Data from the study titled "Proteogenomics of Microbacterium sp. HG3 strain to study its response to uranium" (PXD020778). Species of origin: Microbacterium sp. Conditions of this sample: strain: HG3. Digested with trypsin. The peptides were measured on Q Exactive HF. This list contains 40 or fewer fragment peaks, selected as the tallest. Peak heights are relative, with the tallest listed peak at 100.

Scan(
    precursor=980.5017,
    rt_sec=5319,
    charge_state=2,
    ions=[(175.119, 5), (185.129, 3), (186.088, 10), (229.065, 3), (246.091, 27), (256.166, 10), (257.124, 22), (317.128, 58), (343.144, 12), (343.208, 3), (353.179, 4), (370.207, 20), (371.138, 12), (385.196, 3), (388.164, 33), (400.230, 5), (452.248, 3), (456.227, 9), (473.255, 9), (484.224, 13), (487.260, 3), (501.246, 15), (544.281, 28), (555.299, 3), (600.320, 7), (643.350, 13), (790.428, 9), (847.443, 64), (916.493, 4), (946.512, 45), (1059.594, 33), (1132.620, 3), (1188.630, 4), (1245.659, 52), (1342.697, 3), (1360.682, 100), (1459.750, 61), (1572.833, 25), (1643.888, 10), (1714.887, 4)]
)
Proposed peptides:
1) MNAALVDGEIVGFVGSGPAR - 0.99
Modifications: none | Chemical formula: C85H138N24O27S | Theoretical neutral mass: 1958.9884 Da | Explained intensity: 94% | Bonds covered: 17 of 19 | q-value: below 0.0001
Fragment ions:
175.119 → y1
185.129 → int AL
186.088 → int NA
229.065 → b2-NH3
246.091 → b2
256.166 → int AAL
257.124 → int NAA
317.128 → b3
343.208 → y3
370.207 → int NAAL
371.138 → b4-NH3
388.164 → b4
400.230 → y4
473.255 → a5
484.224 → b5-NH3
487.260 → y5
501.246 → b5
544.281 → y6
600.320 → b6
643.350 → y7
790.428 → y8
847.443 → y9
946.512 → y10
1059.594 → y11
1188.630 → y12
1245.659 → y13
1360.682 → y14
1459.750 → y15
1572.833 → y16
1643.888 → y17
1714.887 → y18